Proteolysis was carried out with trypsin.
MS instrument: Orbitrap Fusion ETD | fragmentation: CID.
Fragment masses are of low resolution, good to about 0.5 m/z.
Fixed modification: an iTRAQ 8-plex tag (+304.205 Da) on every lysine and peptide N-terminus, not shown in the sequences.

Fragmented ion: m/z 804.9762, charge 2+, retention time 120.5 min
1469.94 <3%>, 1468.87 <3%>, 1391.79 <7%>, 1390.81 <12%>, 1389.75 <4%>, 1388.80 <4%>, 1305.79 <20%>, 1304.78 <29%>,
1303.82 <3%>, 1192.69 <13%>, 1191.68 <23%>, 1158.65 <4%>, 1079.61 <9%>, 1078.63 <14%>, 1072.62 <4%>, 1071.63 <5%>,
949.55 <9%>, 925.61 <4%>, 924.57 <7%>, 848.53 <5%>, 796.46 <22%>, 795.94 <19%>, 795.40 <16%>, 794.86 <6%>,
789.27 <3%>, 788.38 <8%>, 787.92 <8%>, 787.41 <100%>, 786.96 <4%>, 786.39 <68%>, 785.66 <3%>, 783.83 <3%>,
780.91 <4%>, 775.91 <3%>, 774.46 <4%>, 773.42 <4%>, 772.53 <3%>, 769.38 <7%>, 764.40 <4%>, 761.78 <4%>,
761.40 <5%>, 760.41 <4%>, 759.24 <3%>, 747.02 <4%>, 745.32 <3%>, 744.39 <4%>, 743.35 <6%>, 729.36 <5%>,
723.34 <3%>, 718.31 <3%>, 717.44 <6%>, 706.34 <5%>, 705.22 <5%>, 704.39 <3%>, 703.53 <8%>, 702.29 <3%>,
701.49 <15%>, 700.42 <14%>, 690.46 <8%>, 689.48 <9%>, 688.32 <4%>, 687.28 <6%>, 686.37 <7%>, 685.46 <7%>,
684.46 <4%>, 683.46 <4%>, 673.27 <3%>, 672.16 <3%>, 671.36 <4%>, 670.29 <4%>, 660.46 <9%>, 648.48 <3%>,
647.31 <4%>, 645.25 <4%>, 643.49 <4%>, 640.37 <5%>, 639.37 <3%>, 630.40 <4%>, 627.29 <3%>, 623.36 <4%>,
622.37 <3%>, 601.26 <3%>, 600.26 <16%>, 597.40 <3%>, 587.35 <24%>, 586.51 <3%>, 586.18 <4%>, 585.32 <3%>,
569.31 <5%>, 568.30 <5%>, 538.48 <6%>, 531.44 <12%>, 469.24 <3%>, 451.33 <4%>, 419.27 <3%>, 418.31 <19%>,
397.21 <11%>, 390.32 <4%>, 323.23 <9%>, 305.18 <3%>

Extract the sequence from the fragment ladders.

A precursor at m/z 804.9762 with charge 2+ means a neutral mass of 1607.938 Da.

y ladder (C-terminus first), start = water + proton (19.018):
y1 451.33: +432.31 = K(+304.21)
y2 538.48: +87.15 = S
y3 685.46: +146.98 = F
y4 848.53: +163.07 = Y
y5 949.55: +101.02 = T
y6 1078.63: +129.08 = E
y7 1191.68: +113.05 = L/I
What remains between the final y ion and the whole peptide (MH+)? 417.27 = L/I with the terminal +304.21

Beginning at a proton (1.007), read the b ions from the N-terminus:
b1 418.31: +417.30 = L/I with the terminal +304.21
b2 531.44: +113.13 = L/I
b3 660.46: +129.02 = E
b5 924.57: +264.11 = tentatively T + Y, order unknown
b6 1071.63: +147.06 = F
b7 1158.65: +87.02 = S
Last b ion to whole peptide (MH+, less water): 432.28 = K(+304.21)

The peptide assignment is LIETYFSK, for which the calculated mass is 1607.938 Da. The mass differences alone cannot distinguish L from I.

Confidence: high
Labelled peaks: y1 451.33, y2 538.48, y3 685.46, y4 848.53, y5 949.55, y6 1078.63, y7 1191.68, b1 418.31, b2 531.44, b3 660.46, b5 924.57, b6 1071.63, b7 1158.65, y7-H2O(2+) 587.35, a1 390.32, p-H2O(2+) 795.94, b1 M+1 419.27, b5 M+1 925.61, b6 M+1 1072.62, y6 M+1 1079.61, y7 M+1 1192.69